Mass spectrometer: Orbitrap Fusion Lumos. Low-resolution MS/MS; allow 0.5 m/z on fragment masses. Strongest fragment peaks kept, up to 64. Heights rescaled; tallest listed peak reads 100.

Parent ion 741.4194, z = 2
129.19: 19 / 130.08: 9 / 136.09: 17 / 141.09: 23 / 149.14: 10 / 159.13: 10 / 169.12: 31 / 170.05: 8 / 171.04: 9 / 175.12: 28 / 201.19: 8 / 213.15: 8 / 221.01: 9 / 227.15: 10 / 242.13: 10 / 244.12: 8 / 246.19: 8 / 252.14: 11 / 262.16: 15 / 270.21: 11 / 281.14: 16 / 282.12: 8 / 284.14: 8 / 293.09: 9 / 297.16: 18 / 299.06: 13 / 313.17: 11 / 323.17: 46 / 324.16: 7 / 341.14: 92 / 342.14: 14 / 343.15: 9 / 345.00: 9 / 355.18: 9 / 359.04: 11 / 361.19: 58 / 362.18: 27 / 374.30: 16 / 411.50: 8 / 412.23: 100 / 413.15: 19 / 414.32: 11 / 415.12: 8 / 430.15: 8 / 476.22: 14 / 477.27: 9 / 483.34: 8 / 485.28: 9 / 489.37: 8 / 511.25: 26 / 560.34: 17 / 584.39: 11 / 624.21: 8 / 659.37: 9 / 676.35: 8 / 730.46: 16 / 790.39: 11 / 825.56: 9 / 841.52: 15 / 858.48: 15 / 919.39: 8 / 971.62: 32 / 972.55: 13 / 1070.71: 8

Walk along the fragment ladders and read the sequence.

The precursor appears at m/z 741.4194 with charge 2+; its neutral mass is 1480.824 Da.

y ions, from the C-terminus, starting at water plus a proton (19.018):
y2 246.19: +227.17 = a gap, perhaps A + R, or K/Q + V, or L/I + N
y3 374.30: +128.11 = K/Q
y4 489.37: +115.07 = D
y5 560.34: +70.97 = A
y6 659.37: +99.03 = V
y7 730.46: +71.09 = A
y8 858.48: +128.02 = K/Q
y9 971.62: +113.14 = L/I
y10 1070.71: +99.09 = V
Remaining mass between the last y ion and MH+: 411.12 = residues not identified by this step

b series (read from the N-terminus; start 1.007, a proton):
b2 213.15: +212.14 = a gap, perhaps D + P, or L/I + V
b3 341.14: +127.99 = K/Q
b4 412.23: +71.09 = A
b5 511.25: +99.02 = V
b6 624.21: +112.96 = L/I

These singly charged ions give only part of the sequence: (212.14 Da)(K/Q)AVL(K/Q)AVAD(K/Q)(227.17 Da). I and L are not distinguished.

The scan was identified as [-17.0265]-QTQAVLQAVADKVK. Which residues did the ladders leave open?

Gap 212.14 -> [-17.0265]-QT (212.080)
Gap 227.17 -> VK (227.163)
The peptide's calculated mass is 1480.825 Da.

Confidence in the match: 99%
Peaks accounted for:
246.19: y2+
374.30: y3+
489.37: y4+
560.34: y5+
659.37: y6+
730.46: y7+
858.48: y8+
971.62: y9+
1070.71: y10+
213.15: b2+
341.14: b3+
412.23: b4+
511.25: b5+
624.21: b6+
129.19: y1-H2O+
841.52: y8-NH3+
323.17: b3-H2O+
313.17: a3+
483.34: a5+
413.15: b4+ iso1
972.55: y9+ iso1